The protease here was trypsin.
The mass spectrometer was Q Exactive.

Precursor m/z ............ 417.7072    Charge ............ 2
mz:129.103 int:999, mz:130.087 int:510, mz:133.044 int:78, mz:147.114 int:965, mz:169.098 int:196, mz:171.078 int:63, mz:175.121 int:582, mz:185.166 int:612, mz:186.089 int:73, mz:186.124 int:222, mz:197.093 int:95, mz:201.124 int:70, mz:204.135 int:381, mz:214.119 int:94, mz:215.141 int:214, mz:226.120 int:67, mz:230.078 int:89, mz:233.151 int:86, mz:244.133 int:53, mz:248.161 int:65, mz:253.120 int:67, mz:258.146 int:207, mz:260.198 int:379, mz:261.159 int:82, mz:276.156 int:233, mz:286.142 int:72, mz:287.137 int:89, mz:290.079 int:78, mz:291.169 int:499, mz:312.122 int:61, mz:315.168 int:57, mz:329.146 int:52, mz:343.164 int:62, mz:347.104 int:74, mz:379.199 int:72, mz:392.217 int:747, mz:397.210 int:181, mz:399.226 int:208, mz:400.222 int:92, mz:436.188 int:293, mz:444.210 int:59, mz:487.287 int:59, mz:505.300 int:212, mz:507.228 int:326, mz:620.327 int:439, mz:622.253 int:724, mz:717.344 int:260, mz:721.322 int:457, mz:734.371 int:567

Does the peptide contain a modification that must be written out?
Yes, it carries carbamidomethylation on C5.

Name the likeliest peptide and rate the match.
IVDAC(+57.02)EK (very high)

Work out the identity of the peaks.
y1-H2O (129.103) | y1-NH3 (130.087) | C(cam) immonium (133.044) | y1 (147.114) | a2 (185.166) | y2-H2O (258.146) | y2 (276.156) | internal-VDA (286.142) | internal-DAC(+57.02) (347.104) | b4 (399.226) | y3 (436.188) | y4 (507.228) | y5 (622.253) | y6 (721.322)

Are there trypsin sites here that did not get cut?
Zero missed sites.

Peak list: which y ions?
y1, y2, y3, y4, y5 and y6.